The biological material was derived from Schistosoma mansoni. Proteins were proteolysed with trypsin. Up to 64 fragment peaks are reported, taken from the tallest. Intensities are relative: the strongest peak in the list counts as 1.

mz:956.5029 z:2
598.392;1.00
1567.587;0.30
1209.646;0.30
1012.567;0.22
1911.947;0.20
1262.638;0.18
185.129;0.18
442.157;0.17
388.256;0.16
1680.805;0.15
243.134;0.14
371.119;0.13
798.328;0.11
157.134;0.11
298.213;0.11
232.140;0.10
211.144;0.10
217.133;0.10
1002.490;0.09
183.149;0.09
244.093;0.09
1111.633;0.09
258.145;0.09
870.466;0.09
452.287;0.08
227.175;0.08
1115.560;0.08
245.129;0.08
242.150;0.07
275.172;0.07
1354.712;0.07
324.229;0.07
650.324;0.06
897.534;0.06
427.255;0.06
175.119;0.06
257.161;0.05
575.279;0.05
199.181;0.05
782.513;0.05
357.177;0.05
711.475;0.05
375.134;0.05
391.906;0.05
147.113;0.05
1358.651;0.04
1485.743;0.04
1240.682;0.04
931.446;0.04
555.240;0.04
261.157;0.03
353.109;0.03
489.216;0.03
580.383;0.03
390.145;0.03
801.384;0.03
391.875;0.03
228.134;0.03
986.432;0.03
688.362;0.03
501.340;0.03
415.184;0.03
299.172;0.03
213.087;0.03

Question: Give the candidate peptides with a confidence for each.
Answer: ALLEMNEVDDAIPILQK [probable]

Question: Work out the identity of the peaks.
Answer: 147.113 y1 | 157.134 a2 | 183.149 int(IP-CO) | 185.129 b2 | 199.181 int(LL-CO) | 211.144 int(IP) | 227.175 int(LL) | 242.150 int(LQ) | 243.134 int(LE) | 244.093 int(NE) | 257.161 y2-H2O | 258.145 y2-NH3 | 275.172 y2 | 298.213 b3 | 324.229 int(IPI) | 375.134 int(EMN) | 388.256 y3 | 415.184 int(DDAI) | 427.255 b4 | 452.287 int(PILQ) | 501.340 y4 | 598.392 y5 | 711.475 y6 | 782.513 y7 | 801.384 b7 | 897.534 y8 | 1012.567 y9 | 1111.633 y10 | 1240.682 y11 | 1354.712 y12